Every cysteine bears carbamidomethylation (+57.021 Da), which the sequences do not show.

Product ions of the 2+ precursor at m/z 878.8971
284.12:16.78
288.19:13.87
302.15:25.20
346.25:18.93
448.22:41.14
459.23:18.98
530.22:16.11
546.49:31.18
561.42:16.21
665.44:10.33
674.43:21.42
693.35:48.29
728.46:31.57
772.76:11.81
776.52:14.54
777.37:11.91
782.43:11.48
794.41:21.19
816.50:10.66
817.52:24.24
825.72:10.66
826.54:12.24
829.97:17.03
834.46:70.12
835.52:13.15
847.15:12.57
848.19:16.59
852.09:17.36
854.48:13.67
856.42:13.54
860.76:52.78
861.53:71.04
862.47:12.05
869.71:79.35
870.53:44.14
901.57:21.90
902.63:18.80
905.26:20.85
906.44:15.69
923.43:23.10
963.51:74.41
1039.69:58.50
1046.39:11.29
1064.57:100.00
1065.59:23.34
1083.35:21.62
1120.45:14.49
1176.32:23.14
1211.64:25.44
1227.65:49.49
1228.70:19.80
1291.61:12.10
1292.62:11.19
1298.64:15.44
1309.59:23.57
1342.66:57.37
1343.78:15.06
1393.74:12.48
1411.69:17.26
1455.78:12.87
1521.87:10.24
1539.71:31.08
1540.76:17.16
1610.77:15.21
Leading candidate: DWLDYTECQSLQAK [0.99]
Chemical formula: C76H113N19O27S | Calculated mass: 1755.7774 Da | Mass error: +1.3 ppm | Share of listed intensity explained: 59% | Backbone bonds with an ion: 12 of 13 | Neutral mass: 1755.780 Da | Order taken from the database: D1-W2
Ion assignments: {"346.25": "y3", "459.23": "y4", "546.49": "y5", "674.43": "y6", "834.46": "y7", "963.51": "y8", "1064.57": "y9", "1227.65": "y10", "1342.66": "y11", "1455.78": "y12", "728.46": "y12(2+)", "302.15": "b2", "530.22": "b4", "693.35": "b5", "794.41": "b6", "923.43": "b7", "1083.35": "b8", "1211.64": "b9", "1298.64": "b10", "1411.69": "b11", "1539.71": "b12", "1610.77": "b13", "816.50": "y7-18", "284.12": "b2-18", "776.52": "b6-18", "665.44": "a5", "869.71": "parent-18(2+)", "835.52": "y7 iso1", "1065.59": "y9 iso1", "1228.70": "y10 iso1", "1343.78": "y11 iso1", "1540.76": "b12 iso1"}

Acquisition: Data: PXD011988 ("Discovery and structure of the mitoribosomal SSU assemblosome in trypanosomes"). The sample derives from Trypanosoma brucei brucei TREU927. The protein sample was treated with trypsin for digestion. Instrument: LTQ Orbitrap Elite. Fragment masses are of low resolution, good to about 0.5 m/z.